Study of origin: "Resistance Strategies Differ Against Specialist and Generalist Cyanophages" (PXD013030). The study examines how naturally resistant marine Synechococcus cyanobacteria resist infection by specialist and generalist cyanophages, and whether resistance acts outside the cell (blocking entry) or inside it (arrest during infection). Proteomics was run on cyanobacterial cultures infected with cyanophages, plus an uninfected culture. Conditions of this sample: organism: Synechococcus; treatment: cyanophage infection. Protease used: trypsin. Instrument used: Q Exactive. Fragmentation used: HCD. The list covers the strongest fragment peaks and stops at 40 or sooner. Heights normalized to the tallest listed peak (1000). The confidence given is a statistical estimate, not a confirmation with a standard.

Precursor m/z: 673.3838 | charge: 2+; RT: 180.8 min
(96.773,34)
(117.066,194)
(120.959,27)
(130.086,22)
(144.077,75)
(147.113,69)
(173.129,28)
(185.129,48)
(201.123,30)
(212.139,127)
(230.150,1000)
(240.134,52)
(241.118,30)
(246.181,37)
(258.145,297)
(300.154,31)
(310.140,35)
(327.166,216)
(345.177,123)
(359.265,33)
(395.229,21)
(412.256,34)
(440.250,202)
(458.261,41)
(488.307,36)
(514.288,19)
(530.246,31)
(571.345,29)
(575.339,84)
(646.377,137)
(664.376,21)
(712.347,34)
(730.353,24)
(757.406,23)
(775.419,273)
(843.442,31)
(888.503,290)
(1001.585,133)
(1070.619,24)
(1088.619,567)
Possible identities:
  [Carbamidomethyl]-SLSLLEASELVK (55%)
Observed mass: 1344.753 Da
Identified fragments: 147.113 y1, 246.181 y2, 359.265 y3, 488.307 y4, 575.339 y5, 646.377 y6, 775.419 y7, 888.503 y8, 1001.585 y9, 1088.619 y10, 258.145 b2, 345.177 b3, 458.261 b4, 571.345 b5, 130.086 y1-NH3, 757.406 y7-H2O, 240.134 b2-H2O, 327.166 b3-H2O, 440.250 b4-H2O, 117.066 a1, 230.150 a2, 664.376 precursor-H2O(2+), 173.129 internal LS-CO, 201.123 internal LS